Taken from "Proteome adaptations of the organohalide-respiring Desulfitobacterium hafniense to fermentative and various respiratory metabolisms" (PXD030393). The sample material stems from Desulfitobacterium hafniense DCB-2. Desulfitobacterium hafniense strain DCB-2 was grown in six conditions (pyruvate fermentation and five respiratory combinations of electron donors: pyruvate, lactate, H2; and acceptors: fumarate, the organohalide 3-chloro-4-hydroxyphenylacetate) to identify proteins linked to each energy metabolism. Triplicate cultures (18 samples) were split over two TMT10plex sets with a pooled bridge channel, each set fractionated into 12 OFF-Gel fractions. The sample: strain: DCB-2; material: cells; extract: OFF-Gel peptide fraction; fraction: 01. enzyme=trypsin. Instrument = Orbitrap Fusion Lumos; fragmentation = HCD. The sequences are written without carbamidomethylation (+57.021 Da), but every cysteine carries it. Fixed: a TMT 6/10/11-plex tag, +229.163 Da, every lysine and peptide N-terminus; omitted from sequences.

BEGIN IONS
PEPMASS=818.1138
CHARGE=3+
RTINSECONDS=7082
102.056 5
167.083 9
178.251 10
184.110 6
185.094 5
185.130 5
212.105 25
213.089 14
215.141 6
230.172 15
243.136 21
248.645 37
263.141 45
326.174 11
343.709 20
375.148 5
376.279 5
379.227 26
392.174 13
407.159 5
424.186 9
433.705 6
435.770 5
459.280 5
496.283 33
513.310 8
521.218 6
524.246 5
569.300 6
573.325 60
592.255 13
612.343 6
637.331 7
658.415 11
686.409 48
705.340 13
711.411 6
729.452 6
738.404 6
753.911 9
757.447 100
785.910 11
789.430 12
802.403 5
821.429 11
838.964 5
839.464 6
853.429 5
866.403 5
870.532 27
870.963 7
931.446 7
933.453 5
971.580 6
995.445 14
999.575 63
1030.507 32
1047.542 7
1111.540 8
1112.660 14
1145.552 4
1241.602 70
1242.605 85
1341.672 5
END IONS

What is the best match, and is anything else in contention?
1) AGTNLALELVPNPDILAECGR (0.99)

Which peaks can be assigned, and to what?
757.447 b6; 1242.605 y11 iso1; 1241.602 y11; 999.575 b8; 573.325 b4; 686.409 b5; 1030.507 y9; 870.532 b7; 212.105 int(PN); 243.136 int(LE); 230.172 whole tag; 213.089 int(PD); 1112.660 b9; 592.255 y5; 392.174 y3; 705.340 y6; 658.415 a5; 326.174 int(PDI); 424.186 int(PNPD); 184.110 int(PN-CO); 215.141 int(LE-CO); 971.580 a8; 729.452 a6; 521.218 y4; 102.056 immonium E; 933.453 y8; 185.094 int(PD-CO); 375.148 y3-NH3; 459.280 b3; 185.130 int(LA)

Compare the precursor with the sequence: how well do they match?
The theoretical m/z is 818.1071, which gives an error of +8.2 ppm.

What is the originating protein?
Coenzyme A biosynthesis bifunctional protein CoaBC (coaBC, B8FSC0), residues 292 to 312.